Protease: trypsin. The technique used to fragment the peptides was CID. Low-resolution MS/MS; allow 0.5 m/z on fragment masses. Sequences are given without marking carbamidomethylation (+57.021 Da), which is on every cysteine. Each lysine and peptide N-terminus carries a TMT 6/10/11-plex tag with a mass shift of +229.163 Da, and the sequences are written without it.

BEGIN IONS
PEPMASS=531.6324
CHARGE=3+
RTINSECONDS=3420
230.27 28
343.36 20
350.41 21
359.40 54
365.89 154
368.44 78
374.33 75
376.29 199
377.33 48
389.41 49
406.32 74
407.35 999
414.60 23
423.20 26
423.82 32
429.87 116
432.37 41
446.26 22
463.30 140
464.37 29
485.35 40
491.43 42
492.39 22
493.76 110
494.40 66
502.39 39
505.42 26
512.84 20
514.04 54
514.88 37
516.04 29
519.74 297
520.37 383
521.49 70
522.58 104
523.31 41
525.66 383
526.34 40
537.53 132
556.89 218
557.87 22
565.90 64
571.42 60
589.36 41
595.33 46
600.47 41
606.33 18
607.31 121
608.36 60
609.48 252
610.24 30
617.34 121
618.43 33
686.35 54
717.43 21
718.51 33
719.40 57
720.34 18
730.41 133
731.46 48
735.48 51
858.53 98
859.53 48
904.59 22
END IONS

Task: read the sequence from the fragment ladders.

The 3+ precursor at m/z 531.6324 corresponds to a neutral mass of 1591.875 Da.

Here is the y series, read from the C-terminus and starting from water plus a proton (19.018):
y1 376.29: +357.27 = K(+229.16)
y2 463.30: +87.01 = S
y3 520.37: +57.07 = G
y4 607.31: +86.94 = S
y5 735.48: +128.17 = Q
Gap between the last y ion and the whole peptide (MH+): 857.40 = an unassigned stretch

The b series is read from the N-terminus and starts from a proton (1.007):
b? 617.34: +616.33 = an unassigned stretch
b? 730.41: +113.07 = L/I
b? 858.53: +128.12 = Q

Partial sequence: [616.33 Da]LQQSGSK. L stands for leucine or isoleucine, which have the same mass.

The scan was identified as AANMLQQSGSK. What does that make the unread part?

616.33 Da is [+229.1629]-AANM, whose residues add up to 616.321.
The peptide's calculated mass is 1591.876 Da.

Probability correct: 99%
Peak identities:
y3: 520.37
parent-H2O³⁺: 525.66
b10²⁺: 609.48
b9-H2O²⁺: 556.89
y1: 376.29
b5²⁺: 365.89
y2: 463.30
b5: 730.41
b8²⁺: 537.53
y4: 607.31
b4: 617.34
b6²⁺: 429.87
b7²⁺: 493.76
b6: 858.53
y3 iso1: 521.49
y4 iso1: 608.36
y5: 735.48
b6 iso1: 859.53
y1 iso1: 377.33
b5 iso1: 731.46
y6²⁺: 432.37
b4 iso1: 618.43
y2 iso1: 464.37
y2-NH3: 446.26